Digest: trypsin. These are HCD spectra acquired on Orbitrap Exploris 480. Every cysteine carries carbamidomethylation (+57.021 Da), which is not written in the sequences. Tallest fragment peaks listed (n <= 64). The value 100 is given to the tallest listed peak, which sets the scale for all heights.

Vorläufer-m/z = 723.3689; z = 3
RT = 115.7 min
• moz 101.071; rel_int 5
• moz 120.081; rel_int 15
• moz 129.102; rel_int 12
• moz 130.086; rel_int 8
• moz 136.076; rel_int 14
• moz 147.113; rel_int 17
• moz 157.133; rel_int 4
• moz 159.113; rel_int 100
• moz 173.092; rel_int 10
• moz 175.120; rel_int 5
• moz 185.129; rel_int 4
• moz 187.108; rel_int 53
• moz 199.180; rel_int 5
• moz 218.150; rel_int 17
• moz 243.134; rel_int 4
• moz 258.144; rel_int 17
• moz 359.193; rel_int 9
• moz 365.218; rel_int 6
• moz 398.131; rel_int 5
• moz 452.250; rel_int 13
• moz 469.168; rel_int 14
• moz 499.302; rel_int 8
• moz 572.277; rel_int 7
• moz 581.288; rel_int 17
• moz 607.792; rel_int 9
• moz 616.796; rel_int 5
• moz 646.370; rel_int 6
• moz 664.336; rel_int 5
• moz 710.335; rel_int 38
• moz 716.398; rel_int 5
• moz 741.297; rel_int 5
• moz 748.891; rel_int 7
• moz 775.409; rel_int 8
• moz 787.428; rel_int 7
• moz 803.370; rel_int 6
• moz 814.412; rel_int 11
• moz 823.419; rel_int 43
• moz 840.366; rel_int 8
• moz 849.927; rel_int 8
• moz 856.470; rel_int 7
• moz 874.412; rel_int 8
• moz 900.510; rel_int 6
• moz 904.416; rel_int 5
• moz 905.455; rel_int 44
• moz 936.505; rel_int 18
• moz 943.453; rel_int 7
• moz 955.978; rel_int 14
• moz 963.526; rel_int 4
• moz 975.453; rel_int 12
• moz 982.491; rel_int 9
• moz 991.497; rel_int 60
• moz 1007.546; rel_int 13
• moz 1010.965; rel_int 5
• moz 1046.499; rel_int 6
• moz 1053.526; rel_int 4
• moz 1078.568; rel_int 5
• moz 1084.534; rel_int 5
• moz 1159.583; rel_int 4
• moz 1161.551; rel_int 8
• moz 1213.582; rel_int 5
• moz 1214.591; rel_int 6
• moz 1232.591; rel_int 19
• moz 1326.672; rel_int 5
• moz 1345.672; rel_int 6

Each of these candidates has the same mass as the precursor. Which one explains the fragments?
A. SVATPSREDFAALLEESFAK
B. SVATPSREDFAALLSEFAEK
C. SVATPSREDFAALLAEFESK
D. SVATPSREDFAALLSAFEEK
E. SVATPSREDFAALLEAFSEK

The answer is A, SVATPSREDFAALLEESFAK. Series b and y, matched ions: 21 for A, 18 for B, 18 for C, 18 for D and 18 for E.

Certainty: very high
Fragment annotation:
| m/z | ion |
|---|---|
| 120.08 | immonium F |
| 129.10 | y1-H2O+ |
| 130.09 | y1-NH3+ |
| 147.11 | y1+ |
| 157.13 | AL-CO internal |
| 159.11 | a2+ |
| 173.09 | AT internal |
| 185.13 | AL internal |
| 187.11 | b2+ |
| 218.15 | y2+ |
| 243.13 | LE internal |
| 258.14 | b3+ |
| 359.19 | b4+ |
| 365.22 | y3+ |
| 452.25 | y4+ |
| 572.28 | b11-H2O++ |
| 581.29 | y5+ |
| 607.79 | b12-H2O++ |
| 616.80 | b12++ |
| 664.34 | b13-H2O++ |
| 710.34 | y6+ |
| 823.42 | y7+ |
| 849.93 | b16-H2O++ |
| 905.46 | y16++ |
| 936.51 | y8+ |
| 943.45 | b9+ |
| 955.98 | y17++ |
| 982.49 | y18-H2O++ |
| 991.50 | y18++ |
| 1007.55 | y9+ |
| 1078.57 | y10+ |
| 1161.55 | b11+ |
| 1232.59 | b12+ |
| 1345.67 | b13+ |